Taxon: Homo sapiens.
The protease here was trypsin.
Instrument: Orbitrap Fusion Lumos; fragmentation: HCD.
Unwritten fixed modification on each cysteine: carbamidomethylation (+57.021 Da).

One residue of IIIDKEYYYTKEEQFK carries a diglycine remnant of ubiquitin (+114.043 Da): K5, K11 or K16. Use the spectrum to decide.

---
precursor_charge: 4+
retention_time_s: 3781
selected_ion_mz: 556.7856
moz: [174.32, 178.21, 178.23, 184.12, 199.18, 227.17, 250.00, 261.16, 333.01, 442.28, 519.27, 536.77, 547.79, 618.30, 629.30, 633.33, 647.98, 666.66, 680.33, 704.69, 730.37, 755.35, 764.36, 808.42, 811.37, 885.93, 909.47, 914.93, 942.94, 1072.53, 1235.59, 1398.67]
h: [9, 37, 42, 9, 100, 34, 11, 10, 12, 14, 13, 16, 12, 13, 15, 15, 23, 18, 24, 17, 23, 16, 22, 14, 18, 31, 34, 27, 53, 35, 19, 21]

y11^2+ at 764.36, y7 at 909.47 and y8 at 1072.53 can be matched with the modification on K5, but not with it on K11. Looking at y5 at 680.33, y7 at 909.47 and y8 at 1072.53, the match is with K5, not with K16. site: K5 | peptide: IIIDK[GG]EYYYTKEEQFK.

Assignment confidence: very strong, 99%
Fragment assignments: 199.18 = a2 | 942.94 = y13^2+ | 1072.53 = y8 | 909.47 = y7 | 227.17 = b2 | 680.33 = y5 | 764.36 = y11^2+ | 1398.67 = y10 | 1235.59 = y9 | 666.66 = y14^3+ | 536.77 = y8^2+ | 755.35 = y11-H2O^2+ | 808.42 = y6 | 618.30 = y9^2+